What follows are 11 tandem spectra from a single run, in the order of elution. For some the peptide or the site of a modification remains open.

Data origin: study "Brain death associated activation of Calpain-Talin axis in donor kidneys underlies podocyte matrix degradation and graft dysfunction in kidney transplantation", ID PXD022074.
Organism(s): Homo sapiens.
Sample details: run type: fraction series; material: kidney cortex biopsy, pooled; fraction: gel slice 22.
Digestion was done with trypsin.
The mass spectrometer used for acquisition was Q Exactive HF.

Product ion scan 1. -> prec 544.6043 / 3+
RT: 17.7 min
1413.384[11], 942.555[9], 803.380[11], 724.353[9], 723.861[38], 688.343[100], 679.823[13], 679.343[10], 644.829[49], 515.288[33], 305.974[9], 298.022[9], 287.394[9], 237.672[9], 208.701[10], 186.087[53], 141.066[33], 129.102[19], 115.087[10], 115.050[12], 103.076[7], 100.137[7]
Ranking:
1) GGAASGSDSADKKAQGPK | 0.90
Backbone bonds with an ion: 5 of 17; Measured neutral mass: 1630.791 Da; Residues the ladder does not order: G6-D8, S9-K18
Assignments:
- 515.288: y10++
- 644.829: y13++
- 688.343: y14++
- 723.861: y15++
- 115.050: b2
- 186.087: b3
- 129.102: y1-H2O
- 679.343: y14-H2O++

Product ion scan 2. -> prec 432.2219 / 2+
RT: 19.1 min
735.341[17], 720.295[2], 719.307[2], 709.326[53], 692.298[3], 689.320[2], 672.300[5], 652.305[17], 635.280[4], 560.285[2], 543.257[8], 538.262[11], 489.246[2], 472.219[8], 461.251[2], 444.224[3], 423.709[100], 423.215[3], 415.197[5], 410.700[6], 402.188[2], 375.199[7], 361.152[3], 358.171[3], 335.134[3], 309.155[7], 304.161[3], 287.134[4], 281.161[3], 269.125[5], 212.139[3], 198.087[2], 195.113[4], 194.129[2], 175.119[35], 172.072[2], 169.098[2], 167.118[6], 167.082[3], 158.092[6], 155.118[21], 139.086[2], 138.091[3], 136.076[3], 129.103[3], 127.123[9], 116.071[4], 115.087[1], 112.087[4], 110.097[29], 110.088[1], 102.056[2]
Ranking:
1) VFGGQAER | 0.95
Backbone bonds with an ion: 5 of 7; Measured neutral mass: 862.429 Da; Residues the ladder does not order: V1-F2, G4-Q5
Assignments:
- 175.119: y1
- 375.199: y3
- 309.155: y6++
- 304.161: b3
- 489.246: b5
- 560.285: b6
- 689.320: b7
- 158.092: y1-NH3
- 287.134: y2-NH3
- 358.171: y3-NH3
- 472.219: b5-NH3
- 543.257: b6-NH3
- 672.300: b7-NH3
- 461.251: a5
- 423.215: prec-H2O++
- 423.709: prec-NH3++
- 102.056: Imm-E
- 112.087: Imm-R-NH3

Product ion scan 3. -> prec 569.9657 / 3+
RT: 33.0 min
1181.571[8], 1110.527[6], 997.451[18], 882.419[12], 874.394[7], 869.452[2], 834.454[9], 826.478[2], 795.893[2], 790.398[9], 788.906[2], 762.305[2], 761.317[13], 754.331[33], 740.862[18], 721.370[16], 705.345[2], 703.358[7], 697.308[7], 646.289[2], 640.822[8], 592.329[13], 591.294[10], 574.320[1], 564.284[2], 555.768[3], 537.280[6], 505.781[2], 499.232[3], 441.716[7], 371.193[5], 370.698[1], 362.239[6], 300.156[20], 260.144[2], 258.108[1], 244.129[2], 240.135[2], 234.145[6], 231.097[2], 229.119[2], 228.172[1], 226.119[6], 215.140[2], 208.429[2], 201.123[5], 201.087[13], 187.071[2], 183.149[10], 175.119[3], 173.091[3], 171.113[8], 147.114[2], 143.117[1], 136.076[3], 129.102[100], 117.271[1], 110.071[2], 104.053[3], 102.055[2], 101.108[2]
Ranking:
1) KVAEVALDKGC[Carbamidomethyl]SQFR | 0.99
Backbone bonds with an ion: 12 of 14; Measured neutral mass: 1706.875 Da; Residues the ladder does not order: S12-F14
Assignments:
- 175.119: y1
- 537.280: y4
- 697.308: y5
- 754.331: y6
- 882.419: y7
- 441.716: y7++
- 997.451: y8
- 499.232: y8++
- 1110.527: y9
- 555.768: y9++
- 1181.571: y10
- 591.294: y10++
- 640.822: y11++
- 705.345: y12++
- 740.862: y13++
- 790.398: y14++
- 228.172: b2
- 826.478: b8
- 101.108: a1
- 564.284: prec-NH3+++
- 300.156: VAE internal
- 371.193: AEVA internal
- 102.055: Imm-E
Likely co-fragmented peptide: MKGEAEDILETEKSK, 3+, precursor 569.95. Ions: y1 147.114, y2 234.145, b2 260.144, y3 362.239, y5 592.329, b6 646.289, y6 721.370, b7 761.317, y7 834.454, b8 874.394

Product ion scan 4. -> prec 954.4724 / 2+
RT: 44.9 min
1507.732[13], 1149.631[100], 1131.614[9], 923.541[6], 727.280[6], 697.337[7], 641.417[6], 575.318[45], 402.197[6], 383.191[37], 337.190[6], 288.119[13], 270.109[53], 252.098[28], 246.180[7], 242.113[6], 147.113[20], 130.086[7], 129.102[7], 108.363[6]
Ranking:
1) [Acetyl]-ASSLNEDPEGSRITYVK | 0.90
Backbone bonds with an ion: 6 of 16; Measured neutral mass: 1906.930 Da; Residues the ladder does not order: A1-S3, N5-D7, P8-E9, G10-Y15
Assignments:
- 147.113: y1
- 246.180: y2
- 923.541: y8
- 1149.631: y10
- 575.318: y10++
- 1507.732: y13
- 288.119: b3
- 129.102: y1-H2O
- 130.086: y1-NH3
- 1131.614: y10-H2O
- 270.109: b3-H2O
- 383.191: b4-H2O
- 402.197: SSLN internal

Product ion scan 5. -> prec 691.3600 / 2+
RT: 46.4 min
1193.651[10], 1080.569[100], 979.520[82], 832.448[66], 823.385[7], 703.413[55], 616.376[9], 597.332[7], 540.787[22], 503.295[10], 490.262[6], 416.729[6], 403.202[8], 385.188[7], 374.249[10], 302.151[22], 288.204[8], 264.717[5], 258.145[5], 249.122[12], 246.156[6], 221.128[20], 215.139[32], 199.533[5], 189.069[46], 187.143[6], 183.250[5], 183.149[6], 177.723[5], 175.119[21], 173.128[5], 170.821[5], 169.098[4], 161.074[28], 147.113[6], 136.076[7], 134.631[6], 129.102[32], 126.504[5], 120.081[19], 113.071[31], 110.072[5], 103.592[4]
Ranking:
1) GMITFESIEKAR | 0.99
Backbone bonds with an ion: 10 of 11; Measured neutral mass: 1380.705 Da; Residues the ladder does not order: G1-M2
Assignments:
- 175.119: y1
- 246.156: y2
- 374.249: y3
- 503.295: y4
- 616.376: y5
- 703.413: y6
- 832.448: y7
- 416.729: y7++
- 979.520: y8
- 490.262: y8++
- 1080.569: y9
- 540.787: y9++
- 1193.651: y10
- 597.332: y10++
- 189.069: b2
- 302.151: b3
- 403.202: b4
- 385.188: b4-H2O
- 161.074: a2
- 187.143: IT-CO internal
- 215.139: IT internal
- 221.128: TF-CO internal
- 249.122: TF internal
- 258.145: EK internal
- 120.081: Imm-F

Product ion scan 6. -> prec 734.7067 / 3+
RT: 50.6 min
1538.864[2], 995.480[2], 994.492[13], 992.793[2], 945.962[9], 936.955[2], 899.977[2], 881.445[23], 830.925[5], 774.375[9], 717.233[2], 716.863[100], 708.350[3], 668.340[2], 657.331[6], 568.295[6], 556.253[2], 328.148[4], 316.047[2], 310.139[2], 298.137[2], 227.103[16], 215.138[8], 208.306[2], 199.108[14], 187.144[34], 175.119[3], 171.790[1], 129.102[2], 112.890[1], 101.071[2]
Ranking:
1) TLPETLDPAEYNISPETRR | 0.99
Backbone bonds with an ion: 9 of 18; Measured neutral mass: 2201.098 Da; Residues the ladder does not order: T1-L2, A9-E10, Y11-R18
Assignments:
- 175.119: y1
- 568.295: y9++
- 668.340: y11++
- 716.863: y12++
- 774.375: y13++
- 830.925: y14++
- 881.445: y15++
- 945.962: y16++
- 994.492: y17++
- 215.138: b2
- 708.350: y12-NH3++
- 936.955: y16-H2O++
- 187.144: a2
- 199.108: PE-CO internal
- 227.103: PE internal
- 298.137: PAE internal
- 310.139: PET-H2O internal
- 328.148: PET internal

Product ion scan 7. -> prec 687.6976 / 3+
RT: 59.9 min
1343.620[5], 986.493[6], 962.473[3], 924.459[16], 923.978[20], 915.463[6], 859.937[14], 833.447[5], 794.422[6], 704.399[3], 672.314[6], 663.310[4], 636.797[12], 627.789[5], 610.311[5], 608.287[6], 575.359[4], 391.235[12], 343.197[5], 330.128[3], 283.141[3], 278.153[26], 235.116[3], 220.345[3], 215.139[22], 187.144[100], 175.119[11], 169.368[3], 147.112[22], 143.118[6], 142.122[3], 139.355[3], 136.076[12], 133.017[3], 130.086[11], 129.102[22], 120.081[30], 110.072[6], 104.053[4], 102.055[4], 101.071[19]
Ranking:
1) TLQMLRENLEEEAIIMK | 0.99
Backbone bonds with an ion: 11 of 16; Measured neutral mass: 2060.071 Da; Residues the ladder does not order: T1-L2, L5-N8, A13-I14
Assignments:
- 147.112: y1
- 278.153: y2
- 391.235: y3
- 575.359: y5
- 704.399: y6
- 833.447: y7
- 962.473: y8
- 794.422: y13++
- 859.937: y14++
- 923.978: y15++
- 215.139: b2
- 343.197: b3
- 986.493: b8
- 129.102: y1-H2O
- 130.086: y1-NH3
- 915.463: y15-NH3++
- 187.144: a2
- 330.128: EEA internal
- 101.071: Imm-Q
- 102.055: Imm-E
- 104.053: Imm-M

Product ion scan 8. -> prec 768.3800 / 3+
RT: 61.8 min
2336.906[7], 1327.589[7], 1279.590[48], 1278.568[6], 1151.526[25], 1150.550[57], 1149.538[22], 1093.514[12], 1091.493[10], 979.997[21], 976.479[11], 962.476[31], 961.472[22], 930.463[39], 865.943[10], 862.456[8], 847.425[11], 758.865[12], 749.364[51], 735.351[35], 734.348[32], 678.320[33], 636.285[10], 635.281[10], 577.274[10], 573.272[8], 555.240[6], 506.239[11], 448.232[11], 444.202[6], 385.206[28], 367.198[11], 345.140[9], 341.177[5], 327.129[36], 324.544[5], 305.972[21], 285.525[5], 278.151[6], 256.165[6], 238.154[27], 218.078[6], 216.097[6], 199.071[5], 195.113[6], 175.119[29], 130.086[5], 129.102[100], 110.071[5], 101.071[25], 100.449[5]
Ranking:
1) ESQVELREQIDNLATELC[Carbamidomethyl]R | 0.99
Backbone bonds with an ion: 9 of 18; Measured neutral mass: 2302.118 Da; Residues the ladder does not order: E1-Q3, L6-D11, N12-L13, L17-C18
Assignments:
- 175.119: y1
- 448.232: y3
- 577.274: y4
- 678.320: y5
- 749.364: y6
- 976.479: y8
- 865.943: y14++
- 930.463: y15++
- 979.997: y16++
- 345.140: b3
- 444.202: b4
- 199.071: b2-H2O
- 327.129: b3-H2O
- 555.240: b5-H2O
- 101.071: Imm-Q

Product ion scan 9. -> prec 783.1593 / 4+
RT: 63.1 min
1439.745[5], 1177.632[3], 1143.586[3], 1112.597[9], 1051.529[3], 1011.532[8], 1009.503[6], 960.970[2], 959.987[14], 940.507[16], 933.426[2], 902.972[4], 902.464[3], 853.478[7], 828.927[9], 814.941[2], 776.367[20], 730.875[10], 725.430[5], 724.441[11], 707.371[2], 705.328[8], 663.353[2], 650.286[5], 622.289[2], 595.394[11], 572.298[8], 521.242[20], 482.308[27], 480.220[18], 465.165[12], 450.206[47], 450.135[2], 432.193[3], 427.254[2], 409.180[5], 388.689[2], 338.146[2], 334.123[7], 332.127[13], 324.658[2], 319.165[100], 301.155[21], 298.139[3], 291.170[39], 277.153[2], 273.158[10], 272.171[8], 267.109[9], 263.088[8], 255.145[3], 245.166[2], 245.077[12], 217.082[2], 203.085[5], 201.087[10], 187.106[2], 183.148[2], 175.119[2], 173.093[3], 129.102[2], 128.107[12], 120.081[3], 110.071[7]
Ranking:
1) HEAAAPAGAPLGFRNPVFDVTASEELPLPR | 0.99
Backbone bonds with an ion: 20 of 29; Measured neutral mass: 3128.608 Da; Residues the ladder does not order: H1-E2, P6-A7, P10-N15, P16-V17, P27-L28
Assignments:
- 175.119: y1
- 272.171: y2
- 482.308: y4
- 595.394: y5
- 724.441: y6
- 853.478: y7
- 940.507: y8
- 1011.532: y9
- 1112.597: y10
- 1177.632: y21++
- 267.109: b2
- 338.146: b3
- 409.180: b4
- 480.220: b5
- 324.658: b7++
- 705.328: b8
- 776.367: b9
- 388.689: b9++
- 730.875: b15++
- 828.927: b17++
- 902.464: b18++
- 959.987: b19++
- 1009.503: b20++
- 255.145: y2-NH3
- 1051.529: b21-NH3++
- 110.071: Imm-H
- 120.081: Imm-F
- 902.972: b18++ M+1

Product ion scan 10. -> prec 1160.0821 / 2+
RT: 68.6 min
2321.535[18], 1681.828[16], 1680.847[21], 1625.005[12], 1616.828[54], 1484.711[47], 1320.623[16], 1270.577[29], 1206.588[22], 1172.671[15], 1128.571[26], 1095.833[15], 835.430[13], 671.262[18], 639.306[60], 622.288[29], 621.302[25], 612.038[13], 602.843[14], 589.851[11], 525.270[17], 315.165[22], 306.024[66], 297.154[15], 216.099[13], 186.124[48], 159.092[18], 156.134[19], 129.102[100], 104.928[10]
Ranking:
1) [Gln->pyro-Glu]-QVEGKNPVTIFSLATNEM[Oxidation]WR | 0.60
Measured neutral mass: 2318.150 Da
Assignments:
- 1270.577: y10
- 1484.711: y12
- 1680.847: y14
- 525.270: b5
- 639.306: b6
- 835.430: b8
- 1206.588: y10-CH4SO
- 1616.828: y14-CH4SO
- 621.302: b6-H2O
- 622.288: b6-NH3
- 297.154: EGK-H2O internal
- 315.165: EGK internal
- 159.092: Imm-W

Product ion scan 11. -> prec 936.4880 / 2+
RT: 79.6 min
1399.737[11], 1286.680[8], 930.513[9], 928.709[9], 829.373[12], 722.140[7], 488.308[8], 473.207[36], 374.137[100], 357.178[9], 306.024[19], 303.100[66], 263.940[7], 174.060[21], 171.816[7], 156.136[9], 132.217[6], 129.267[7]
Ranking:
1) [Acetyl]-MEAVPRMPMIWLDLK | 0.90
Backbone bonds with an ion: 5 of 14; Measured neutral mass: 1870.961 Da; Residues the ladder does not order: P5-W11, L12-K15
Assignments:
- 488.308: y4
- 174.060: b1
- 303.100: b2
- 374.137: b3
- 473.207: b4